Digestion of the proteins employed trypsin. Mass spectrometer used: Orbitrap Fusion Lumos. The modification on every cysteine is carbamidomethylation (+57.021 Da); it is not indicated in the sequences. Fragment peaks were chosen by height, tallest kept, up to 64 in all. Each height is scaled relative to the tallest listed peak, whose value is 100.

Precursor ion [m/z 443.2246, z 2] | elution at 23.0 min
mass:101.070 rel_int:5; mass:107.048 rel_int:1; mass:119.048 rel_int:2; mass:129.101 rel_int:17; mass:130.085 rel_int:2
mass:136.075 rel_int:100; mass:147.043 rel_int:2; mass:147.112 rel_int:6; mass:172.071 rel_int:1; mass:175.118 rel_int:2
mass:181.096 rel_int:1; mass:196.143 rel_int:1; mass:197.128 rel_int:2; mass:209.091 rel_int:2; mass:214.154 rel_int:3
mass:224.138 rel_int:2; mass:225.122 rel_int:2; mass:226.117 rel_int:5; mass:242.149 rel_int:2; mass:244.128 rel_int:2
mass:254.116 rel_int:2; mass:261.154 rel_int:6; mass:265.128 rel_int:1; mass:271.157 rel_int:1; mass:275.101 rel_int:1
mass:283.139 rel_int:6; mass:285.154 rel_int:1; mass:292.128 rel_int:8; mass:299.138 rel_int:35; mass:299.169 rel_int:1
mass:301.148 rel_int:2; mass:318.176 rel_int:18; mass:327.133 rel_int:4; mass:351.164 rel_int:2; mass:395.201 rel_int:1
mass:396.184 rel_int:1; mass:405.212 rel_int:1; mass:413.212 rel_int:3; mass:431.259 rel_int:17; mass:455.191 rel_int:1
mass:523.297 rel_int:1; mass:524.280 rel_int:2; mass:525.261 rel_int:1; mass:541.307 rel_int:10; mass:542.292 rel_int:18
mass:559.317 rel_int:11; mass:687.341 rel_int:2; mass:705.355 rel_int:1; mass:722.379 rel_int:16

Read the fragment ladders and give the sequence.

Given a precursor m/z of 443.2246 and a charge of 2+, the neutral mass equals 884.435 Da.

Here is the y series, read from the C-terminus and starting from water plus a proton (19.018):
y1 147.112: +128.094 = K
y2 261.154: +114.042 = N
y3 318.176: +57.022 = G
y4 431.259: +113.083 = L/I
y5 559.317: +128.058 = Q
y6 722.379: +163.062 = Y
Gap from the last y ion to MH+: 163.06 = Y

The b ions, taken from the N-terminus, build up from a proton (1.007):
b2 327.133: +326.126 = a gap consistent with Y + Y
b3 455.191: +128.058 = Q

YYQLGNK matches; calculated mass 884.439 Da. The steps do not tell L from I, so the letters chosen there are not shown by the ladders.

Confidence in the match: 0.99
What each peak is:
Q immonium: 101.070
y1-H2O: 129.101
y1-NH3: 130.085
Y immonium: 136.075
y1: 147.112
int. GN: 172.071
int. QL-CO: 214.154
int. QL: 242.149
y2-NH3: 244.128
y2: 261.154
int. LGN: 285.154
int. YQ: 292.128
a2: 299.138
int. QLG: 299.169
y3-NH3: 301.148
y3: 318.176
b2: 327.133
int. YQL: 405.212
int. QLGN: 413.212
y4: 431.259
b3: 455.191
y5-NH3: 542.292
y5: 559.317
y6-NH3: 705.355
y6: 722.379